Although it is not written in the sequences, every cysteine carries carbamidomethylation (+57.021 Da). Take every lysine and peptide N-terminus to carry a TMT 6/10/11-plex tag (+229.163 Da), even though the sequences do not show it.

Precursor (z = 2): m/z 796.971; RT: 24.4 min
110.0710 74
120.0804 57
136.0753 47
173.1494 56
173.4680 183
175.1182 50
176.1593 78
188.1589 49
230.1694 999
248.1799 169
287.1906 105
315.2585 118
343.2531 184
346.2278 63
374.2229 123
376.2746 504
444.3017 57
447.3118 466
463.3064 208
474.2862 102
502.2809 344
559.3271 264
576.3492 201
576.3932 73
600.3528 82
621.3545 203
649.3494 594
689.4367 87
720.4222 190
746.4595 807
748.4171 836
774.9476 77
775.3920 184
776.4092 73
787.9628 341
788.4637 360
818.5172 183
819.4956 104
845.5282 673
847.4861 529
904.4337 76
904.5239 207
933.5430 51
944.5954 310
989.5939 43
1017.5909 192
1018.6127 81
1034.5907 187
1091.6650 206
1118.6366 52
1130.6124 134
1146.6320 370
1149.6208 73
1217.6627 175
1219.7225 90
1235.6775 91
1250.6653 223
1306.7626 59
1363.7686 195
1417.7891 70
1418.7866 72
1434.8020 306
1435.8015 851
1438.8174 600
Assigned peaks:
y1+	376.2746
y2+	447.3118
y3+	576.3492
y4+	689.4367
y5+	746.4595
y6+	845.5282
y7+	944.5954
y8+	1091.6650
y9+	1219.7225
y10+	1306.7626
b1+	287.1906
b2+	374.2229
b3+	502.2809
b4+	649.3494
b5+	748.4171
b6+	847.4861
b8+	1017.5909
b9+	1146.6320
b10+	1217.6627
y3-NH3+	559.3271
a2+	346.2278
a3+	474.2862
a4+	621.3545
a5+	720.4222
a6+	819.4956
a8+	989.5939
a9+	1118.6366
prec-H2O++	787.9628
prec-NH3++	788.4637
Imm-F	120.0804
intact tag	230.1694
Peptide: GSQFVVGLEAK
Reliability: 99%
Explained intensity: 65%; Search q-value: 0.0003; Measured neutral mass: 1591.927 Da; Order taken from the database: none

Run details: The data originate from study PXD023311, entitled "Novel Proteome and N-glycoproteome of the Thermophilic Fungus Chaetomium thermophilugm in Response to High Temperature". Sample origin: Thermochaetoides thermophila. Conditions of this sample: strain: CGMCC 3.17990; material: mycelium; medium: CCM medium; time: 3 days growth; temperature: 30, 50 and 55 °C mixed in one TMT set; fraction: 11. Proteins were proteolysed with trypsin. Setup: Q Exactive Plus, HCD.